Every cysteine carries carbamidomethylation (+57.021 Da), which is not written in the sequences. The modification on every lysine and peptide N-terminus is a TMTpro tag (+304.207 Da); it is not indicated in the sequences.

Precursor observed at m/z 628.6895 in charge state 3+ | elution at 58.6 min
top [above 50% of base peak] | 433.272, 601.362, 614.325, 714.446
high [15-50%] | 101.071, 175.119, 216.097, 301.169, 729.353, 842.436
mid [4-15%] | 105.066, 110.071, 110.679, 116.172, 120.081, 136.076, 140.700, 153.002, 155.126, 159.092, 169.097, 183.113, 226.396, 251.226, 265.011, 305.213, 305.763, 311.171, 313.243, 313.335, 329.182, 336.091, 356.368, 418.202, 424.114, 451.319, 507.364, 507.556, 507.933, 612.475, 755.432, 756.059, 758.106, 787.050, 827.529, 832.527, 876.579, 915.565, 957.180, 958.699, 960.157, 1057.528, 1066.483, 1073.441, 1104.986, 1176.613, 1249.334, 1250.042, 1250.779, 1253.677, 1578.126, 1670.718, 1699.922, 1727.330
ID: QPAIISQLDPVNER (99%)
PTMs: only the fixed ones; Monoisotopic mass: 1883.0437 Da; Precursor error: +1.6 ppm; Matched intensity: 55%; Cleavages seen: 9 of 13; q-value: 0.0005; Protein match: ATP-dependent RNA helicase A (DHX9, Q08211); Protein positions: 1117-1130; Protein's organism: Homo sapiens; Neutral mass: 1883.047 Da
Ions assigned: imm Q at 101.071 | int PA at 169.097 | y(1) at 175.119 | int SQ at 216.097 | cleaved tag at 305.213 | int PVN at 311.171 | int ISQ at 329.182 | y(3) at 418.202 | b(1) at 433.272 | b(3) at 601.362 | y(5) at 614.325 | b(4) at 714.446 | y(6) at 729.353 | b(5) at 827.529 | y(7) at 842.436 | y(9) at 1057.528

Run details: Organism of origin: Homo sapiens. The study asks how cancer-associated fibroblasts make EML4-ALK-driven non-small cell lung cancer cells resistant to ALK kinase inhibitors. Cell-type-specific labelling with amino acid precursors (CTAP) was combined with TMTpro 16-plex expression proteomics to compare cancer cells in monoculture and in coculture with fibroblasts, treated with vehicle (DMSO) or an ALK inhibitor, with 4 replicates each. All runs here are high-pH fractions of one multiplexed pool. The sample: run type: fraction series; extract: whole proteome (no phospho-enrichment); tmt channels: vehicle (DMSO) or ALK inhibitor (AL1), monoculture or coculture with fibroblasts, 4 replicates each; fraction: 11. The protein sample was treated with trypsin for digestion. The measurements used Q Exactive as the mass spectrometer and HCD for fragmentation.